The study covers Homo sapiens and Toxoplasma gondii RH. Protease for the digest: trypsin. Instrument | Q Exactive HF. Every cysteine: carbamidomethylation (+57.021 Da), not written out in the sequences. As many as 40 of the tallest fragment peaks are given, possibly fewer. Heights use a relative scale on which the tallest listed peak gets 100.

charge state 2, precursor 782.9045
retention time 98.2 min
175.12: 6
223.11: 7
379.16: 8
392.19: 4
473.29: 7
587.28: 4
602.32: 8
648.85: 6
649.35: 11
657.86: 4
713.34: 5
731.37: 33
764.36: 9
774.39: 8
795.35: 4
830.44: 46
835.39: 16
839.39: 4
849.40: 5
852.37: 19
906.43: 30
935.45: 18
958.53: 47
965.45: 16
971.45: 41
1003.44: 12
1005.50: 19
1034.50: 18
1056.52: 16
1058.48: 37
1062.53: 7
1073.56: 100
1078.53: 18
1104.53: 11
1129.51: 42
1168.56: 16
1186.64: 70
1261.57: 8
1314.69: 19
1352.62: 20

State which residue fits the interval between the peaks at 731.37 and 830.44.
The spacing comes out at 99.07. That corresponds to valine (V), residue mass 99.07.

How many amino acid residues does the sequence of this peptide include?
13 residues in total.

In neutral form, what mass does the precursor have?
Result 1563.794 Da; calc: (m/z − 1.00728) × 2.

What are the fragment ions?
y9 1073.56; y10 1186.64; y8 958.53; y7 830.44; y6 731.37; y11 1314.69; y9-NH3 1056.52; y11-NH3++ 649.35; precursor-NH3++ 774.39; y5 602.32; b3 379.16; y4 473.29; a2 223.11; y1 175.12; y11-H2O++ 648.85; y11++ 657.86

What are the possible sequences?
SYQLDKVEEALNR [secure, 99%]

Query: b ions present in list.
b3.

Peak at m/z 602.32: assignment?
That's y5 at m/z 602.32, in other words the last 5 residues (EALNR), charge 1+.